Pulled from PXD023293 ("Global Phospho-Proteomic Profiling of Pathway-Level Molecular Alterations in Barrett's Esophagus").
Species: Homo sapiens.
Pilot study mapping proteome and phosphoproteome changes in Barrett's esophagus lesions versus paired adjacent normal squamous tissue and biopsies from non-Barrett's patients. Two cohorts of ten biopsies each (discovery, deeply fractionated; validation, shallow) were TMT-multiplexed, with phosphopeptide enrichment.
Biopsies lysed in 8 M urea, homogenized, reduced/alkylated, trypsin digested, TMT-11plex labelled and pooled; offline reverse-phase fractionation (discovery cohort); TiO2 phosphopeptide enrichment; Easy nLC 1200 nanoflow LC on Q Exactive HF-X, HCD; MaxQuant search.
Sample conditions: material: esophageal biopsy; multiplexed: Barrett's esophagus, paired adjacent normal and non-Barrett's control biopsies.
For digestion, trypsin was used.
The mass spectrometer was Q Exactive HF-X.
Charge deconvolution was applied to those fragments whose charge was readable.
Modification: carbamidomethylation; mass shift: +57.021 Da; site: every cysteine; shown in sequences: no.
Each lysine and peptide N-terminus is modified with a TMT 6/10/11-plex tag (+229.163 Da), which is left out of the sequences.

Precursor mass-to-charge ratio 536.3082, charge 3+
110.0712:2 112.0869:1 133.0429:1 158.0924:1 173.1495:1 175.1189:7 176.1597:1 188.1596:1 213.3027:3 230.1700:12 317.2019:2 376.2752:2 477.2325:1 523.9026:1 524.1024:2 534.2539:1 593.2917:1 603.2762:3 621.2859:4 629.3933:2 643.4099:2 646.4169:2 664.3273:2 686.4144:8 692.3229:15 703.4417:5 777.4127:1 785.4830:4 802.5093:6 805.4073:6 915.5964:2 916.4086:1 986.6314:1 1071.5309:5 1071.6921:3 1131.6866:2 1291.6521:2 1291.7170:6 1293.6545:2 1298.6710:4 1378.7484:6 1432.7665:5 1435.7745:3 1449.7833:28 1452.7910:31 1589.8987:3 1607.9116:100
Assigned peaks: 175.1189 -> y1, 646.4169 -> y4, 703.4417 -> y5, 802.5093 -> y6, 915.5964 -> y7, 986.6314 -> y8, 317.2019 -> b1, 477.2325 -> b2, 534.2539 -> b3, 621.2859 -> b4, 692.3229 -> b5, 805.4073 -> b6, 158.0924 -> y1-17, 629.3933 -> y4-17, 686.4144 -> y5-17, 785.4830 -> y6-17, 603.2762 -> b4-18, 593.2917 -> a4, 664.3273 -> a5, 777.4127 -> a6, 112.0869 -> immonium R-17, 133.0429 -> immonium C(cam), 230.1700 -> intact tag
Best candidate: SCGSAIVGGGKR, near certain, 99%
Formula: C61[13C]8H121N19[15N]2O20S
Monoisotopic mass: 1605.9027 Da
Cleavages seen: 9 of 11
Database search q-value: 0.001
Protein: Keratin, type II cytoskeletal 4 (KRT4, P19013)
Precursor neutral mass: 1605.903 Da
Cleavage: one end was not made by the enzyme
Residues whose order the peaks leave open: G9-K11